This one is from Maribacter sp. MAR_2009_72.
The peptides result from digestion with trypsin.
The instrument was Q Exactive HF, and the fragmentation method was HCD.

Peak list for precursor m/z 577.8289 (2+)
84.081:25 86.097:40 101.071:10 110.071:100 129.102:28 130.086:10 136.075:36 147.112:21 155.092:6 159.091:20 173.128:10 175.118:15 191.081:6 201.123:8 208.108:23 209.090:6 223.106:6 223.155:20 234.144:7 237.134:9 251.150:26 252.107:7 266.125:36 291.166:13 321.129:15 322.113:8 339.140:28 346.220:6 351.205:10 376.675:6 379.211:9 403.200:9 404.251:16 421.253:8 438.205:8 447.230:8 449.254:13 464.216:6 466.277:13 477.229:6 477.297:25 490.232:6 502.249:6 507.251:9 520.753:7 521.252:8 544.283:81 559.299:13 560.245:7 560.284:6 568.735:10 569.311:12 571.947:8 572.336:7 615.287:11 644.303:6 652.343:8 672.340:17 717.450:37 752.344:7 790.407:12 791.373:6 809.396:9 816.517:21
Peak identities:
m/z 147.112: y1
m/z 234.144: y2
m/z 291.166: y3
m/z 404.251: y4
m/z 717.450: y7
m/z 816.517: y8
m/z 477.297: y9^2
m/z 339.140: b3
m/z 438.205: b4
m/z 652.343: b6
m/z 129.102: y1-18
m/z 130.086: y1-17
m/z 321.129: b3-18
m/z 322.113: b3-17
m/z 521.252: b5-18
m/z 569.311: prec-17^2
m/z 84.081: imm K-17
m/z 86.097: imm L/I
m/z 110.071: imm H
Ranked matches:
1) SNHVTLVLGSK (confidence 99%)
Calculated mass: 1153.6455 Da | Error: -2.0 ppm | Protein match: Large ribosomal subunit protein uL22 (rplV, A0A1H4NAY2) | Position in protein: 120-130